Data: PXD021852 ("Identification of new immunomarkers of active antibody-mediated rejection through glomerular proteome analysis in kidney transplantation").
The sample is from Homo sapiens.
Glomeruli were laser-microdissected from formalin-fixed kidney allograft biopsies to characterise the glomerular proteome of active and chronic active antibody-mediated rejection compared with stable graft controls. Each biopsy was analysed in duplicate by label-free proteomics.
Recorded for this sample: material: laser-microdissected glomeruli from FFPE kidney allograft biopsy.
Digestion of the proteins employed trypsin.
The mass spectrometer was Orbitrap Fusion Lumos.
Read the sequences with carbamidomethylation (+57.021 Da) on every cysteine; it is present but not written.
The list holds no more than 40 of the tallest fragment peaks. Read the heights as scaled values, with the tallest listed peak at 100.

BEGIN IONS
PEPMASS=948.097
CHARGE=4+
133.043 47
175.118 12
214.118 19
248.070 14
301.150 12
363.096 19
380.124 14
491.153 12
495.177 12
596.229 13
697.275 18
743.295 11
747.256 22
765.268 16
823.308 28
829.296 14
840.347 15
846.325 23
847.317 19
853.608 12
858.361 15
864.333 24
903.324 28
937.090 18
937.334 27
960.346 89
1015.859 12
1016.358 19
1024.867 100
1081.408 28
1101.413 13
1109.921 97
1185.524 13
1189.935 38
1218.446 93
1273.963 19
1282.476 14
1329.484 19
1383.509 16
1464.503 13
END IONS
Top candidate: VNSCCGSVCSDQGCGLENCCRPSCCQTTCCR
How sure: 99%
Other candidates: none found
Formula: C136H225N51O56S10
Explained intensity: 85%
Cleavages seen: 20 of 30
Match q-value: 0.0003
Observed mass: 3788.359 Da
Peak annotations:
175.118 → y1
495.177 → y3
596.229 → y4
697.275 → y5
1329.484 → y10
743.295 → y11^2
823.308 → y12^2
903.324 → y13^2
960.346 → y14^2
1024.867 → y15^2
1081.408 → y16^2
1109.921 → y17^2
1189.935 → y18^2
1218.446 → y19^2
1282.476 → y20^2
1383.509 → y22^2
214.118 → b2
301.150 → b3
765.268 → b7
864.333 → b8
1015.859 → y15-H2O^2
1016.358 → y15-NH3^2
1101.413 → y17-NH3^2
1273.963 → y20-NH3^2
747.256 → b7-H2O
846.325 → b8-H2O
248.070 → int SC
363.096 → int CSD
491.153 → int CSDQ
133.043 → imm. C(cam)